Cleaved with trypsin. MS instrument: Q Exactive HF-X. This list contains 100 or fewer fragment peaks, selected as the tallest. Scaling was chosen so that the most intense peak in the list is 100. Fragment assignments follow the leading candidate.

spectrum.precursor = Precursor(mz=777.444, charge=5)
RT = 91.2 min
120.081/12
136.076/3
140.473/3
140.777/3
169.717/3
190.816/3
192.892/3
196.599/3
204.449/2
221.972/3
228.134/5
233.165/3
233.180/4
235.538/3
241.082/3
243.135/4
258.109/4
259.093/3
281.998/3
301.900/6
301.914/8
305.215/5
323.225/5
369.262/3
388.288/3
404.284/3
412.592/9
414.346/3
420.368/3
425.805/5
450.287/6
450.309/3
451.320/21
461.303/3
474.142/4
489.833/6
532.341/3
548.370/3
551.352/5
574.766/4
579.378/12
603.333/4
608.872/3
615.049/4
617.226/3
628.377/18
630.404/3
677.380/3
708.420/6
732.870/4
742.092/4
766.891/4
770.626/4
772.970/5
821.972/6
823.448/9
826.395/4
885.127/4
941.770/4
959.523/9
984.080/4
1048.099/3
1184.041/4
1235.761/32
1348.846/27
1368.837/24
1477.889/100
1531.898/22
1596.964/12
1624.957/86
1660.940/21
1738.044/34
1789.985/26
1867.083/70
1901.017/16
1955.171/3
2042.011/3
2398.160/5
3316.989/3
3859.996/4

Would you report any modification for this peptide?
Yes: a TMTpro tag on the N-terminus, a TMTpro tag on K1, a TMTpro tag on K17 and a TMTpro tag on K21.

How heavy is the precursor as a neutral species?
By the relation M = (m/z − 1.00728) × 5, M is 3882.184 Da.

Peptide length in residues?
Residue count: 21.

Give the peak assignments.
immonium F: 120.081
immonium Y: 136.076
internal VQ: 228.134
internal EE-H2O: 241.082
internal EL: 243.135
internal QE: 258.109
internal EE: 259.093
intact tag: 305.215
b1++: 369.262
b2++: 425.805
y1+: 451.320
b3++: 489.833
y2+: 579.378
y5++: 628.377
internal K(tmtpro)DE: 677.380
y3+: 708.420
y8-H2O++: 821.972
y4+: 823.448
y10++: 959.523
b5+: 1235.761
b6+: 1348.846
y6+: 1368.837
b7+: 1477.889
y7+: 1531.898
a8+: 1596.964
b8+: 1624.957
y8+: 1660.940
b9+: 1738.044
y9+: 1789.985
b10+: 1867.083
y10-NH3+: 1901.017

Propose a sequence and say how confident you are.
(tmtpro)-K(tmtpro)LQQELEFLEVQEEYIK(tmtpro)DEQK(tmtpro) - 0.99

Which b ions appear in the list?
b1, b2, b3, b5, b6, b7, b8, b9 and b10.

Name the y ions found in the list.
y1, y2, y3, y4, y5, y6, y7, y8, y9 and y10.

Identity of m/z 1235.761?
m/z 1235.761, ion b5+, the first 5 residues (KLQQE), charge 1+.